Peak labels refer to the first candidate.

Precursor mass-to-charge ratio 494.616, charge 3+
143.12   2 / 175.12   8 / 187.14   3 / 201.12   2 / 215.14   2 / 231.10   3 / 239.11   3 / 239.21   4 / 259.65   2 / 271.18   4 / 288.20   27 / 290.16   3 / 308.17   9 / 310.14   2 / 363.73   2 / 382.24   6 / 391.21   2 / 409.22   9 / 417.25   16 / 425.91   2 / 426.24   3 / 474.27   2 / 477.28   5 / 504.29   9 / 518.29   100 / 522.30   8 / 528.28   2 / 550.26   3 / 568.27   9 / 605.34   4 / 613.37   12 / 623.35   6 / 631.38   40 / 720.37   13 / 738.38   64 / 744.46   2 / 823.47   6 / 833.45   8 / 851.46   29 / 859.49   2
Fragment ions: 143.12 [a2]; 175.12 [y1]; 187.14 [internal TL-CO]; 215.14 [internal TL]; 231.10 [internal TE]; 239.11 [internal HT]; 259.65 [y4++]; 271.18 [y2-NH3]; 288.20 [y2]; 290.16 [b3-H2O]; 308.17 [b3]; 363.73 [y6-H2O++]; 391.21 [b4-H2O]; 409.22 [b4]; 417.25 [y3]; 426.24 [b8++]; 504.29 [b5-H2O]; 518.29 [y4]; 522.30 [b5]; 605.34 [b6-H2O]; 613.37 [y5-H2O]; 623.35 [b6]; 631.38 [y5]; 720.37 [b7-H2O]; 738.38 [b7]; 744.46 [y6]; 823.47 [a8]; 833.45 [b8-H2O]; 851.46 [b8]; 859.49 [y7]
Proposed sequence: AVHTLTDLLTELR
Probability: 99%
Mods: none
Chemical formula: C65H112N18O21
Share of listed intensity explained: 91%
Bonds covered: 10 of 12
Protein: Inositol 1,4,5-trisphosphate receptor (LOC113498357, A0A7E5W0L4)
Taxon: Trichoplusia ni

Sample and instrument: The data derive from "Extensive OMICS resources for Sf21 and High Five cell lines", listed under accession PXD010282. Species listed for the study: Spodoptera frugiperda and Trichoplusia ni. Recorded for this sample: strain: High Five; material: cells; extract: tryptic peptides, high pH reversed-phase prefractionated; method: MaxQuant Andromeda peak list, HCD FTMS. The peptides result from digestion with trypsin. Fragment peaks have been charge-reduced to 1+ wherever their charge could be determined.